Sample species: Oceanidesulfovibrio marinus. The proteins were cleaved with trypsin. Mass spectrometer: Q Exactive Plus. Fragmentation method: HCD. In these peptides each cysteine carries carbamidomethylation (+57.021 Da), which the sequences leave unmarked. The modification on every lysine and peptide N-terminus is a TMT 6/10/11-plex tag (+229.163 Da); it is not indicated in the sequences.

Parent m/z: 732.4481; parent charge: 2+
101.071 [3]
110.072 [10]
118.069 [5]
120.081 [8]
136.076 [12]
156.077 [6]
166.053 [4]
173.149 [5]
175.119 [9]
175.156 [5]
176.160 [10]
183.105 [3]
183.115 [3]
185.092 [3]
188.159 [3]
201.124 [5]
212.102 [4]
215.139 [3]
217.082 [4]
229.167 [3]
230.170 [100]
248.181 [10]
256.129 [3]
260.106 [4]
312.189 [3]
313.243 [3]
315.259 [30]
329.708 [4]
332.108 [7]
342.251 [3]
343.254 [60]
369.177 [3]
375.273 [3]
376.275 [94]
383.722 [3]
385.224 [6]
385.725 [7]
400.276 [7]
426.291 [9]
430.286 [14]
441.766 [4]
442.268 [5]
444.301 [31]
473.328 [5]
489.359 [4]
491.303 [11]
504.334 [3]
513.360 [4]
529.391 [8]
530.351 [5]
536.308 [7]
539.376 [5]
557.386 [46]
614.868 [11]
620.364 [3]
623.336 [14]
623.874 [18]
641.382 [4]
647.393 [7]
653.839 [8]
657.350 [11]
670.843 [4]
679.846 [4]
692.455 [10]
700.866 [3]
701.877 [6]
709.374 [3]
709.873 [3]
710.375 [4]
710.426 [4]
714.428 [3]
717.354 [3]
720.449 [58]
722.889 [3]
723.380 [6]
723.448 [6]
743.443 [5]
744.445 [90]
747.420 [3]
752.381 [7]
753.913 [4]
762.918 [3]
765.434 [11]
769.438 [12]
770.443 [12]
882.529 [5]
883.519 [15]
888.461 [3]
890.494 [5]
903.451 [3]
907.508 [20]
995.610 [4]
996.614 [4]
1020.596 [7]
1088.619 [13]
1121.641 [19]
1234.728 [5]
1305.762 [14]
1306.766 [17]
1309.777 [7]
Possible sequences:
1. ITLYPGVDK: 99%
Modifications: only the fixed ones
Theoretical neutral mass: 1462.8801 Da
Precursor error: +1.0 ppm
Backbone bonds with an ion: 7 of 8
Protein match: Mechanosensitive ion channel family protein (DQK91_15825, A0A6P1ZDD9)
Residues: 285-293
Organism: Oceanidesulfovibrio marinus
Observed mass: 1462.882 Da
Cleavage: one end was not made by the enzyme
Peak identities:
* 230.170 = tag ion
* 376.275 = y1
* 744.445 = y5
* 343.254 = b1
* 720.449 = b4
* 557.386 = b3
* 444.301 = b2
* 315.259 = a1
* 907.508 = y6
* 1121.641 = y8
* 1088.619 = b8
* 136.076 = immonium Y
* 491.303 = y2
* 692.455 = a4
* 426.291 = b2-H2O
* 529.391 = a3
* 647.393 = y4
* 1020.596 = y7
* 723.448 = prec-H2O^2
* 539.376 = b3-H2O
* 369.177 = internal PGVD
* 215.139 = internal TL